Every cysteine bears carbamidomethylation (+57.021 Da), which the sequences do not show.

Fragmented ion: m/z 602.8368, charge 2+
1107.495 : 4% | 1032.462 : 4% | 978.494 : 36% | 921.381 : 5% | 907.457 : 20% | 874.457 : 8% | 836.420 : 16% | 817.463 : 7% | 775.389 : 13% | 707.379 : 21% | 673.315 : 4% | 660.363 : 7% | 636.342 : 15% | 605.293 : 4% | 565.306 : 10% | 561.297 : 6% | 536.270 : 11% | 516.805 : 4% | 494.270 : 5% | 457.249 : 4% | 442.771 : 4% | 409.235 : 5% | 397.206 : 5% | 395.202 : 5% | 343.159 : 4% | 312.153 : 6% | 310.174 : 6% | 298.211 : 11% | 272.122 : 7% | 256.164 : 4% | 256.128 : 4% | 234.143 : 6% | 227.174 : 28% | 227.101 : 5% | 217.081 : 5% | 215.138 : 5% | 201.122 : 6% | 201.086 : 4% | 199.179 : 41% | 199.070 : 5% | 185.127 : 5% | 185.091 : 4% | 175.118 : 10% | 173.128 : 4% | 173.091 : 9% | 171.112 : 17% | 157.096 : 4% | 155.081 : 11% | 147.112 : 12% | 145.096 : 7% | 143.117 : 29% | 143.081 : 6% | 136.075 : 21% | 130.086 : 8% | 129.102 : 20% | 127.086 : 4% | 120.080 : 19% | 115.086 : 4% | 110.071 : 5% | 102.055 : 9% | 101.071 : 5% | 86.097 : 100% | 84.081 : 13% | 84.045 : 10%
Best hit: LLAAEAAAVGYR (99%)
Modified residues: none; Monoisotopic mass: 1203.6612 Da; Bonds covered: 9 of 11; Taxon: Sparus aurata; Precursor neutral mass: 1203.659 Da; Residues the ladder does not order: G10-Y11
Fragment matches: immonium L/I 86.097, a2 199.179, y10 978.494, int. AV-CO 143.117, b2 227.174, immonium Y 136.075, y7 707.379, y9 907.457, int. VG-CO 129.102, int. AV 171.112, y8 836.420, y6 636.342, b3 298.211, immonium E-H2O 84.045, y1 175.118, y5 565.306, immonium E 102.055, int. AE-CO 173.091, int. AAE 272.122, int. AA 143.081, y3 395.202, y4 494.270, int. LA 185.127, int. AA-CO 115.086, int. AE 201.086, int. AAEA 343.159, int. VG 157.096, int. LAA 256.164

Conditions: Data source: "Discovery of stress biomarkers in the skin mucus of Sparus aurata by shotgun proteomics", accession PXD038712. Species of origin: Sparus aurata. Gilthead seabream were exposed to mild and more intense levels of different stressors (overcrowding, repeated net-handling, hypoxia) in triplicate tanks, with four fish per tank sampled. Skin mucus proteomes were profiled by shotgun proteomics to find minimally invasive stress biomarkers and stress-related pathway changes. Conditions of this sample: material: skin mucus; treatment: hypoxia. The proteins underwent trypsin digestion. Acquisition was done on Q Exactive.